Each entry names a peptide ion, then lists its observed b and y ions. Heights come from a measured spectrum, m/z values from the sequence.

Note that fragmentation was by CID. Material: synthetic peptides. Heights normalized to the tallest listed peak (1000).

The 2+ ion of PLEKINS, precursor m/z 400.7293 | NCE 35
(211.144,290) b2
(220.093,40) y2
(234.644,20) b4²⁺
(333.177,30) y3
(340.187,360) b3
(348.208,60) b6²⁺
(461.272,80) y4
(468.282,60) b4
(581.366,70) b5
(590.314,1000) y5
(695.409,40) b6
(703.398,300) y6

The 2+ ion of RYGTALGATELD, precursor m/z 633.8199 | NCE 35
(247.129,187) y2
(320.172,22) b2
(376.171,66) y3
(377.193,22) b3
(395.714,33) b8²⁺
(446.238,77) b9²⁺
(477.219,209) y4
(478.241,110) b4
(510.759,736) b10²⁺
(548.256,99) y5
(549.278,264) b5
(567.301,1000) b11²⁺
(605.278,264) y6
(662.362,483) b6
(718.362,209) y7
(719.383,187) b7
(789.399,198) y8
(790.421,615) b8
(890.447,22) y9
(891.468,275) b9
(947.468,22) y10
(1020.511,890) b10
(1133.595,11) b11

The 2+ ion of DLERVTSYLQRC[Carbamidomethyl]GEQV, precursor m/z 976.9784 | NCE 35
(514.262,40) b4
(592.240,20) y5
(613.330,10) b5
(670.817,20) y11²⁺
(681.362,40) b11²⁺
(714.378,40) b6
(720.351,10) y12²⁺
(748.341,110) y6
(761.378,20) b12²⁺
(789.888,60) b13²⁺
(798.402,230) y13²⁺
(801.410,20) b7
(854.410,230) b14²⁺
(862.923,40) y14²⁺
(876.399,50) y7
(918.439,230) b15²⁺
(919.465,1000) y15²⁺
(964.473,40) b8
(989.483,50) y8
(1077.557,50) b9
(1152.547,40) y9
(1205.616,70) b10
(1239.579,70) y10
(1340.626,110) y11
(1439.695,70) y12

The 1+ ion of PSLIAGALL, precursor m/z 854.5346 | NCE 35
(298.176,30) b3
(411.260,90) b4
(444.282,50) y5
(482.297,140) b5
(539.319,140) b6
(557.366,50) y6
(610.356,700) b7
(670.450,40) y7
(723.440,1000) b8

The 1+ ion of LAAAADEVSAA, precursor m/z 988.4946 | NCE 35
(513.267,30) b6
(642.309,90) b7
(662.299,10) y7
(733.336,30) y8
(741.378,500) b8
(804.373,40) y9
(828.410,370) b9
(899.447,1000) b10

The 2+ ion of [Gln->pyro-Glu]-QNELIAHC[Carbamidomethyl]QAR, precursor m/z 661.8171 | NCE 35
(226.082,40) b2
(246.156,10) y2
(336.156,40) y5²⁺
(355.125,330) b3
(371.674,40) y6²⁺
(374.215,40) y3
(428.216,50) y7²⁺
(468.209,470) b4
(484.758,100) y8²⁺
(534.245,300) y4
(549.280,20) y9²⁺
(581.293,150) b5
(652.330,100) b6
(671.304,440) y5
(742.341,1000) y6
(789.389,90) b7
(855.425,220) y7
(949.420,30) b8
(968.509,10) y8
(1077.478,20) b9
(1148.515,40) b10

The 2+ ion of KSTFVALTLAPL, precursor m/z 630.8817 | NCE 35
(229.155,400) y2
(300.192,50) y3
(413.276,30) y4
(464.250,10) b4
(481.289,30) b9²⁺
(514.324,80) y5
(516.808,60) b10²⁺
(563.319,60) b5
(565.334,150) b11²⁺
(698.445,30) y7
(747.440,150) b7
(797.513,40) y8
(848.488,30) b8
(944.582,30) y9
(961.572,220) b9
(1032.609,1000) b10
(1129.662,20) b11